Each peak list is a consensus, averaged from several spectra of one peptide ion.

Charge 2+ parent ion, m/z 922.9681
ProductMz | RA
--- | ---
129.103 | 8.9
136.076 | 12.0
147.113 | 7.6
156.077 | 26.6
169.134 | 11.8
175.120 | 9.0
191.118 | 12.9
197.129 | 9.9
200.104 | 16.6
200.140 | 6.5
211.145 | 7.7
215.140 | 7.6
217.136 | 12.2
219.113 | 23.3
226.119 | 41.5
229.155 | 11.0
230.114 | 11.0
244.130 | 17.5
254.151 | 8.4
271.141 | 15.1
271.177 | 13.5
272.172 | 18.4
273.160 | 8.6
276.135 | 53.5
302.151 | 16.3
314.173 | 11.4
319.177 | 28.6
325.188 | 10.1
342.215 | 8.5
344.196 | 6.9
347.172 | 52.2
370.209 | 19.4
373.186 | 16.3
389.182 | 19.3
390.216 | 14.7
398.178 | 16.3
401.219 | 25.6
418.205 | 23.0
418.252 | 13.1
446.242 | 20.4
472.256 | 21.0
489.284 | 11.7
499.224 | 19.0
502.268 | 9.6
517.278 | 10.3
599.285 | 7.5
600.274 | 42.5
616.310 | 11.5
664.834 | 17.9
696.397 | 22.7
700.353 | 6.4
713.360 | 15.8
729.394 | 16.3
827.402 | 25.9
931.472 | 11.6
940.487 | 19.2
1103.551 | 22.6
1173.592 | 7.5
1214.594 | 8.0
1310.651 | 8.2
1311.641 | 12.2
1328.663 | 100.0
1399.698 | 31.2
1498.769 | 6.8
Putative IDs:
1) FAGAVAPQYLNITTGGQH (confident)
Elemental formula: C83H125N23O25
Intensity explained: 65%
Protein match: Nitrate reductase molybdenum cofactor assembly chaperone NarJ (narJ, P0AF26)
Organism: Escherichia coli
Stretches of unproven order: F1-A2, G15-Q17
Peak annotations:
y12	1328.66
b3	276.14
b4	347.17
y6	600.27
PQ internal	226.12
y13	1399.70
a4	319.18
y1	156.08
y8	827.40
b2	219.11
y10	1103.55
b5	446.24
PQY internal	389.18
y9	940.49
y5	499.22
y12++	664.83
AGA internal	200.10
y4	398.18
PQYLNI internal	729.39
y7	713.36
a5	418.25
a2	191.12
y12-NH3	1311.64
Imm-Y	136.08
a6	489.28
y11++	616.31
b6	517.28
IT-H2O internal	197.13
PQYL internal	502.27
y12-H2O	1310.65
IT internal	215.14
y14	1498.77
y13++	700.35

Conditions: The sample material stems from Escherichia coli. Ions fragmented via HCD.